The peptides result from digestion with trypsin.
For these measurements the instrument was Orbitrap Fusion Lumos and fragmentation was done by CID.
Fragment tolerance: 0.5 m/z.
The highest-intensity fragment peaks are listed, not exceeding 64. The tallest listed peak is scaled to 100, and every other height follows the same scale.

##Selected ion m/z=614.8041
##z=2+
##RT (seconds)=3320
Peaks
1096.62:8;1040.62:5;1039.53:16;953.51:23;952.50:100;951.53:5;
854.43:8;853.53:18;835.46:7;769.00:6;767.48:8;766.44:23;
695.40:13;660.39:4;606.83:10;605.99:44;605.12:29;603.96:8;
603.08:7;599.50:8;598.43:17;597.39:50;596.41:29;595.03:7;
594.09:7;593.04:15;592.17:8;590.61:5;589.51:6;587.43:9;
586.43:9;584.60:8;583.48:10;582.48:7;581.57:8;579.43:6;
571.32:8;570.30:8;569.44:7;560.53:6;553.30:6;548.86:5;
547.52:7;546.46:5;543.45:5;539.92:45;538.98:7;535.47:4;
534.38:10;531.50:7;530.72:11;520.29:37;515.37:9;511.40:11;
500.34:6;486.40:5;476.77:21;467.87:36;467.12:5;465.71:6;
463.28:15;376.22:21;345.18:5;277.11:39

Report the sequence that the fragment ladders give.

The 2+ precursor at m/z 614.8041 corresponds to a neutral mass of 1227.594 Da.

y series, read from the C-terminus, starting from water plus a proton (19.018):
y ion 277.11: +258.09 = a gap consistent with E + E
y ion 376.22: +99.11 = V
y ion 463.28: +87.06 = S
y ion 534.38: +71.10 = A
Mass difference, last y ion to MH+: 694.22 = a stretch of undetermined residues

Starting from a proton (1.007), the b series reads from the N-terminus:
b ion 695.40: +694.39 = a stretch of undetermined residues
b ion 766.44: +71.04 = A
b ion 853.53: +87.09 = S
b ion 952.50: +98.97 = V
b ion 1039.53: +87.03 = S
b ion 1096.62: +57.09 = G
From the final b ion to the full peptide (MH+, water subtracted): 113.97 = N

From these steps alone: {694.39}ASVSGN.

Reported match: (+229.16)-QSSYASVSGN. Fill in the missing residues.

(+229.16)-QSSY weighs 694.349, for the gap of 694.39.
Calculated mass 1227.593 Da; observed 1227.594 Da.

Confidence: 99%
What each peak is: 277.11 [y3] | 376.22 [y4] | 463.28 [y5] | 515.37 [b3-NH3] | 534.38 [y6] | 535.47 [y6 isotope] | 605.99 [precursor-H2O²⁺] | 695.40 [b4] | 766.44 [b5] | 767.48 [b5 isotope] | 835.46 [b6-H2O] | 853.53 [b6] | 952.50 [b7] | 953.51 [b7 isotope] | 1039.53 [b8] | 1040.62 [b8 isotope] | 1096.62 [b9]